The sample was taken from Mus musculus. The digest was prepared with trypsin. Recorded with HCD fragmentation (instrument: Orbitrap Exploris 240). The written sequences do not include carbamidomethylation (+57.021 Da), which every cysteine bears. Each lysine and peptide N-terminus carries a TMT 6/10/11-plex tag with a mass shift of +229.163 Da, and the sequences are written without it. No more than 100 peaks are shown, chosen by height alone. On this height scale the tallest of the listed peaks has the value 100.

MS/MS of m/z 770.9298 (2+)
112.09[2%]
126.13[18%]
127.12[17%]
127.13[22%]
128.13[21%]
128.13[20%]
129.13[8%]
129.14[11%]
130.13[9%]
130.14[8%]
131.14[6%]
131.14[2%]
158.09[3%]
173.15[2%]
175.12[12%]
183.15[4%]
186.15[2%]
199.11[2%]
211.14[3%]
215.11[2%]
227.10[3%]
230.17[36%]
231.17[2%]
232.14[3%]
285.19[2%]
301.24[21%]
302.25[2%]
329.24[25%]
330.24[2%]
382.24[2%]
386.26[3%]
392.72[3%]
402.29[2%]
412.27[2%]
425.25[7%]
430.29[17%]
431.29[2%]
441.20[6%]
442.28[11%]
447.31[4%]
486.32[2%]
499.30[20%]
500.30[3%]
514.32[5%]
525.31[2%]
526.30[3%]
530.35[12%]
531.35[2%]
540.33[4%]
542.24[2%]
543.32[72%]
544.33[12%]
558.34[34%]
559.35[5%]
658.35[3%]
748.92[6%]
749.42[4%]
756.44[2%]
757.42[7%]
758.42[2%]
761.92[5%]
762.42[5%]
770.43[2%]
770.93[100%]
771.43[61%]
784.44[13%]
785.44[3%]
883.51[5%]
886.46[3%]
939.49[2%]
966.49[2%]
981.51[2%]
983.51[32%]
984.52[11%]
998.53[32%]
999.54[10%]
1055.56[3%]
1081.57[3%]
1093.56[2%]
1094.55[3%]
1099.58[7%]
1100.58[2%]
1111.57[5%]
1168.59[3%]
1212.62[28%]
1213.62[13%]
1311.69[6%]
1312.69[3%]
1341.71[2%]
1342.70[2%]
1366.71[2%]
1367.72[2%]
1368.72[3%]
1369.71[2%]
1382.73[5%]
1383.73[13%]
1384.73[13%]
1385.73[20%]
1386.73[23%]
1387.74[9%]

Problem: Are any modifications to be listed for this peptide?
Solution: No modification to report.

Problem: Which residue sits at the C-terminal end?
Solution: Arginine (R).

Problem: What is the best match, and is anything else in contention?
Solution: VTQPEVDTPLGR - 0.99

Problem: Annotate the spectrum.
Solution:
| m/z | ion |
|---|---|
| 175.12 | y1 |
| 232.14 | y2 |
| 442.28 | y4 |
| 543.32 | y5 |
| 658.35 | y6 |
| 757.42 | y7 |
| 886.46 | y8 |
| 983.51 | y9 |
| 1111.57 | y10 |
| 1212.62 | y11 |
| 329.24 | b1 |
| 430.29 | b2 |
| 558.34 | b3 |
| 784.44 | b5 |
| 883.51 | b6 |
| 998.53 | b7 |
| 1099.58 | b8 |
| 158.09 | y1-NH3 |
| 215.11 | y2-NH3 |
| 425.25 | y4-NH3 |
| 525.31 | y5-H2O |
| 526.30 | y5-NH3 |
| 966.49 | y9-NH3 |
| 1093.56 | y10-H2O |
| 1094.55 | y10-NH3 |
| 412.27 | b2-H2O |
| 540.33 | b3-H2O |
| 981.51 | b7-NH3 |
| 1081.57 | b8-H2O |
| 301.24 | a1 |
| 402.29 | a2 |
| 530.35 | a3 |
| 756.44 | a5 |
| 761.92 | parent-H2O(2+) |
| 770.93 | parent(2+) |
| 183.15 | int PL-CO |
| 199.11 | int TP |
| 211.14 | int PL |
| 227.10 | int PE |
| 441.20 | int PEVD |
| 542.24 | int PEVDT |
| 112.09 | imm R-NH3 |
| 230.17 | whole tag |
| 126.13 | reporter ion |
| 127.12 | reporter ion |
| 127.13 | reporter ion |
| 128.13 | reporter ion |
| 128.13 | reporter ion |
| 129.13 | reporter ion |
| 129.14 | reporter ion |
| 130.13 | reporter ion |
| 130.14 | reporter ion |
| 131.14 | reporter ion |
| 131.14 | reporter ion |
| 231.17 | whole tag iso1 |
| 302.25 | a1 iso1 |
| 330.24 | b1 iso1 |
| 431.29 | b2 iso1 |
| 531.35 | a3 iso1 |
| 544.33 | y5 iso1 |
| 559.35 | b3 iso1 |
| 758.42 | y7 iso1 |
| 762.42 | parent-H2O(2+) iso1 |
| 771.43 | parent(2+) iso1 |
| 785.44 | b5 iso1 |
| 984.52 | y9 iso1 |
| 999.54 | b7 iso1 |
| 1100.58 | b8 iso1 |
| 1213.62 | y11 iso1 |

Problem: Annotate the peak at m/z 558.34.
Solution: Assignment for m/z 558.34: b3, i.e. the first 3 residues (VTQ), charge 1+.